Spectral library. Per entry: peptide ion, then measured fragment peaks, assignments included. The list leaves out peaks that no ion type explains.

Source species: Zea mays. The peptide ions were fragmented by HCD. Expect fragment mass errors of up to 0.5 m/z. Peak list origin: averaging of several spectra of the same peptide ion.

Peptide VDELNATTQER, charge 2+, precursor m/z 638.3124
[432.2, 11] y3
[634.2, 61] y5
[802.3, 15] y7-NH3
[819.3, 100] y7
[820.3, 35] y7 M+1
[932.4, 24] y8
[933.4, 14] y8 M+1
[1176.5, 17] y10
Match probability: 99%

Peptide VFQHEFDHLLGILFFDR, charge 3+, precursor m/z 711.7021
[120.2, 52] immonium F
[175.1, 39] y1
[219.1, 31] a2
[247.1, 12] b2
[375.2, 12] b3
[420.2, 11] y3-NH3
[437.2, 9] y3
[512.3, 15] b4
[520.9, 92] b8 2+
[577.4, 28] b9 2+
[584.3, 33] y4
[585.2, 10] y4 M+1
[633.9, 13] b10 2+
[641.2, 16] b5
[662.5, 25] b11 2+
[697.3, 43] y5
[698.3, 19] y5 M+1
[810.4, 15] y6
[867.4, 100] y7
[868.4, 56] y7 M+1
[879.8, 12] y14 2+
[903.4, 37] b7
[904.4, 23] b7 M+1
[980.5, 83] y8
[981.5, 57] y8 M+1
[1040.4, 20] b8
[1041.4, 14] b8 M+1
[1093.6, 22] y9
[1094.6, 14] y9 M+1
Match probability: 99%

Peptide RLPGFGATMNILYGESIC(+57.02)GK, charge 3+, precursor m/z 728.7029
[204.2, 14] y2
[457.4, 20] y8 2+ or b9-H2O 2+
[477.4, 17] y4
[523.5, 37] b10 2+
[564.4, 29] y5
[628.5, 14] b6
[629.5, 5] b6 M+1
[636.5, 9] b12 2+
[699.5, 29] b7
[732.5, 7] y7-H2O
[750.4, 88] y7
[772.6, 9] a8
[782.5, 22] b8-H2O
[783.6, 11] b8-H2O M+1
[800.6, 44] b8
[801.5, 15] b8 M+1
[903.6, 10] a9
[913.5, 100] y8
[914.5, 41] y8 M+1
[931.6, 26] b9
[932.6, 12] b9 M+1
[1008.6, 5] y9-H2O
[1026.6, 56] y9
[1027.6, 27] y9 M+1
[1045.6, 92] b10
[1046.6, 38] b10 M+1
[1158.7, 39] b11
[1159.7, 19] b11 M+1
[1253.7, 8] y11
[1271.8, 20] b12
[1272.8, 11] b12 M+1
Match probability: 99%

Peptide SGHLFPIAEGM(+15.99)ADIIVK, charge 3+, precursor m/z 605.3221
[147.1, 36] y1
[246.3, 31] y2
[282.2, 44] b3
[320.2, 41] b6 2+
[359.3, 23] y3
[395.2, 43] b4
[403.4, 10] y7 2+ or b8-H2O 2+
[412.4, 11] b8 2+
[455.4, 19] y4-NH3
[472.4, 22] y4
[505.5, 11] b10 2+
[514.4, 30] a5
[542.3, 100] b5
[543.4, 19] b5 M+1
[569.4, 11] y5-H2O
[587.4, 28] y5
[639.4, 47] b6
[658.5, 53] y6
[659.5, 11] y6 M+1
[724.5, 10] a7
[752.5, 39] b7
[753.5, 16] b7 M+1
[805.5, 23] y7
[823.5, 36] b8
[824.5, 10] b8 M+1
[862.5, 54] y8
[863.5, 13] y8 M+1
[991.6, 22] y9
[1009.5, 11] b10
[1062.6, 24] y10
Match probability: 99%